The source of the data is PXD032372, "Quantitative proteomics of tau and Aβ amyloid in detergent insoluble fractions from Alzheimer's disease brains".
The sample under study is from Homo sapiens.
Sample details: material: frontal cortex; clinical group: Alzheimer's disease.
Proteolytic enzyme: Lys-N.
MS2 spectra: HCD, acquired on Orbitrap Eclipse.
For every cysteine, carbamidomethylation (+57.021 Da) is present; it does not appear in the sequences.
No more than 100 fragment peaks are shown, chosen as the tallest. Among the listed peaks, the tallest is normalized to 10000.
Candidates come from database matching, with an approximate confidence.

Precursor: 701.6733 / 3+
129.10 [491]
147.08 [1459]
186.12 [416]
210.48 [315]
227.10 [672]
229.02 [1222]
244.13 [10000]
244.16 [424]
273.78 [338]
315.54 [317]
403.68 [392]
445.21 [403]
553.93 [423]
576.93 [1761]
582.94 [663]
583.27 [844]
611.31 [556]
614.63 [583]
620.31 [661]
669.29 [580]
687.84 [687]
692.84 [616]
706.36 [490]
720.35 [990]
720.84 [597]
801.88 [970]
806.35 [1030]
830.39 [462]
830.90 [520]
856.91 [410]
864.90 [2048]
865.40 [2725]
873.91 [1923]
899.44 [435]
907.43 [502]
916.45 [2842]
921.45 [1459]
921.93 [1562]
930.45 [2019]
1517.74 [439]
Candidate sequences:
1. GSGKDSHHPARTAHYGSLPQ | 90%
PTMs: none
Molecular formula: C89H135N31O29
Calculated mass: 2102.0042 Da
Precursor mass error: -2.9 ppm
Share of listed intensity explained: 64%
Measured neutral mass: 2101.998 Da
Order taken from the database: G1-D5, S6-H7, P9-H14
Fragment assignments:
y1: 147.08
internal GK: 186.12
y2-NH3: 227.10
y2: 244.13
b8 2+: 403.68
b5: 445.21
b7: 669.29
b14 2+: 720.35
b15 2+: 801.88
b8: 806.35
b16 2+: 830.39
b17-H2O 2+: 864.90
b17-NH3 2+: 865.40
b17 2+: 873.91
b18-H2O 2+: 921.45
b18-NH3 2+: 921.93
b18 2+: 930.45